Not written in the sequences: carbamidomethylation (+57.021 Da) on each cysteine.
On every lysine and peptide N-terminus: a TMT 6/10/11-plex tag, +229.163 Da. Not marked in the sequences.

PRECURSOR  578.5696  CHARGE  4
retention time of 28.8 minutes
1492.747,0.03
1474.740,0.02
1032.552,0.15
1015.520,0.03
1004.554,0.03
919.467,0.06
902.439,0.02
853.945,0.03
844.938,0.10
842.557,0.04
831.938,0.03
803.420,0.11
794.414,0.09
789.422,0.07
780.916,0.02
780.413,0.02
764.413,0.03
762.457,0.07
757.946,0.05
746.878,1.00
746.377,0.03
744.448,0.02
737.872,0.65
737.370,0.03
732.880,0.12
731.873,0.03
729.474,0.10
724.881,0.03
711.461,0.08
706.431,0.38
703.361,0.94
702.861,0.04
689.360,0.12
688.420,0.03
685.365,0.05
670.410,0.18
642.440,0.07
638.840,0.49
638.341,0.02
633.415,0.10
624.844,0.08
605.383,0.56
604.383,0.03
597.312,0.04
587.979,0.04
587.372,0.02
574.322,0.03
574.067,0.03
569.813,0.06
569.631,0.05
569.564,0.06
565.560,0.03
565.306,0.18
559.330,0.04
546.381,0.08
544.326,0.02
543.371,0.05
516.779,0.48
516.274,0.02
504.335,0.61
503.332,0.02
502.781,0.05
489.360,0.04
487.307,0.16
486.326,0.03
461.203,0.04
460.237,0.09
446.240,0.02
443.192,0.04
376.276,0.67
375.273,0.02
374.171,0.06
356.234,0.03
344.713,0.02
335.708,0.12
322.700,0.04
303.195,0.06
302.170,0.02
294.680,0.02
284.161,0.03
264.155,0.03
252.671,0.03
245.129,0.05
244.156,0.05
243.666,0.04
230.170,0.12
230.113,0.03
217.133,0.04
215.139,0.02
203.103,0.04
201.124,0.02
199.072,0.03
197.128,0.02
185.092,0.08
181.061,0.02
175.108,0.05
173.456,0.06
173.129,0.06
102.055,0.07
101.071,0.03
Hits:
  FRPCEIPFESLTTQK 0.99
Theoretical neutral mass: 2310.2448 Da | Matched intensity: 76% | Protein match: Stabilizer of axonemal microtubules 1 (SAXO1, Q8IYX7) | Protein positions: 227-241
Matched peaks: 101.071 imm(Q) | 102.055 imm(E) | 173.129 internal SL-CO | 175.108 internal TT-CO | 185.092 internal TT-H2O | 197.128 internal LT-H2O | 201.124 internal SL | 203.103 internal TT | 215.139 internal LT | 217.133 internal PF-CO | 230.113 internal TQ | 230.170 cleaved tag | 244.156 y2-NH3 2+ | 245.129 internal PF | 252.671 y2 2+ | 284.161 internal SLT-H2O | 294.680 y3-NH3 2+ | 302.170 internal SLT | 303.195 y3 2+ | 344.713 y4-H2O 2+ | 374.171 internal PFE | 376.276 y1 | 460.237 b5 2+ | 461.203 internal PFES | 486.326 y2-H2O | 487.307 y2-NH3 | 504.335 y2 | 516.779 b6 2+ | 565.306 b7 2+ | 574.067 p-H2O 4+ | 574.322 p-H2O 4+ 13C | 587.372 y3-H2O | 605.383 y3 | 638.840 b8 2+ | 688.420 y4-H2O | 703.361 b9 2+ | 706.431 y4 | 737.872 b10-H2O 2+ | 746.878 b10 2+ | 794.414 b11-H2O 2+ | 803.420 b11 2+ | 844.938 b12-H2O 2+ | 853.945 b12 2+ | 902.439 b5-NH3 | 919.467 b5 | 1004.554 a6 | 1015.520 b6-NH3 | 1032.552 b6 | 1474.740 b10-H2O | 1492.747 b10

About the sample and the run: Species of origin: Homo sapiens. Proteins were subjected to digestion with trypsin. Acquisition: HCD on Orbitrap Fusion.